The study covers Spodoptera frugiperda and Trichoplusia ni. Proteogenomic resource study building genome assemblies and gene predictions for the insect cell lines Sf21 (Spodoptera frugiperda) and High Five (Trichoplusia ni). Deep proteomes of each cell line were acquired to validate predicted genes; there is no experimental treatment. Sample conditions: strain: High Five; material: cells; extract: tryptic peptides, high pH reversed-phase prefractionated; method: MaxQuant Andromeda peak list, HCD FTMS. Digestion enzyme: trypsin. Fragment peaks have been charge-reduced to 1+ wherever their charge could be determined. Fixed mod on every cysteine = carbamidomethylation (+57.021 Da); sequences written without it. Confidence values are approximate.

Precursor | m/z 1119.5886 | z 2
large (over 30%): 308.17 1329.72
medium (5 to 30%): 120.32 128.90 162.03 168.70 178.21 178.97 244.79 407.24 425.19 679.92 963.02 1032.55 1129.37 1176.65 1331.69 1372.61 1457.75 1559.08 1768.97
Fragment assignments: 1032.55: y8, 1329.72: y11, 1457.75: y12, 308.17: b3, 407.24: b4
Putative peptide: LGHVVM(+15.99)GAQPLSPYQQLVER
Est. probability: 90%
Other contenders: nothing close
Theoretical neutral mass: 2237.1627 Da; Mass error: -0.0 ppm; Intensity explained: 52%; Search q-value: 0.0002; Order not shown by the fragments: L1-H3, V5-A8, P10-S12, P13-R20